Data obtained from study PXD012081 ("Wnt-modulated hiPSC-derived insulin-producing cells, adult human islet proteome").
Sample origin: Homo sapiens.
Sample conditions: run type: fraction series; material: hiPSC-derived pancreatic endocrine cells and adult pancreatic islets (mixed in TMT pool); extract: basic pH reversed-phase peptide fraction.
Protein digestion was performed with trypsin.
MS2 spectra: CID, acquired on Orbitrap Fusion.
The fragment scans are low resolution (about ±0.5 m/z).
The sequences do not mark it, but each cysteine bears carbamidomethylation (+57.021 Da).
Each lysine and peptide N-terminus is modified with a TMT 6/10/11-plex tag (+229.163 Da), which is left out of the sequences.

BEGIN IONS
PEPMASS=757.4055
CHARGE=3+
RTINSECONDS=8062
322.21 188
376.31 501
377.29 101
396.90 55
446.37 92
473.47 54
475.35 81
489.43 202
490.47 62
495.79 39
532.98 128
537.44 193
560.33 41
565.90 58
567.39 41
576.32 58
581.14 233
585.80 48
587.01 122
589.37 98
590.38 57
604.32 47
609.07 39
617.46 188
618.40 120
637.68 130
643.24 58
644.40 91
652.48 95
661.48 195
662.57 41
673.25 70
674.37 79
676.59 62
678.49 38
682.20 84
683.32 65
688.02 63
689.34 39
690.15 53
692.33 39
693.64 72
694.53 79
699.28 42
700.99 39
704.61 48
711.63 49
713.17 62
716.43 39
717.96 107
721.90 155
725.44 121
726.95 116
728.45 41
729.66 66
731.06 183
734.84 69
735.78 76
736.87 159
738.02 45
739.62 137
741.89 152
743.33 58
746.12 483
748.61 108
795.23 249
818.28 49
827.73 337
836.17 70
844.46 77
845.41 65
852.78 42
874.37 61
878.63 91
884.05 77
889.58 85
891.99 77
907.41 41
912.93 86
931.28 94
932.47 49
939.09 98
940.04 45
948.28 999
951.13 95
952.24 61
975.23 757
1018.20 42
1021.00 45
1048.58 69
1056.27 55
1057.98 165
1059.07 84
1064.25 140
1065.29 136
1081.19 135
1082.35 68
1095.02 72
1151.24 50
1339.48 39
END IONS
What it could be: {"FLVSCDISTSGQEQIK": "99%"}
PTMs: only the fixed ones
Elemental formula: C93[13C]8H166N22[15N]2O32S
Theoretical neutral mass: 2269.2030 Da
Precursor error: -3.7 ppm
Explained intensity: 26%
Backbone bonds with an ion: 8 of 15
Protein: Synergin gamma (SYNRG, Q9UMZ2)
Residues: 204-219
Species: Homo sapiens
Peak labels: 376.31 y1, 489.43 y2, 532.98 b7²⁺, 560.33 y8²⁺, 576.32 b8²⁺, 589.37 b3, 617.46 y3, 661.48 b10-H2O²⁺, 676.59 b4, 717.96 y11²⁺, 728.45 y4-H2O, 827.73 b13²⁺, 948.28 b15²⁺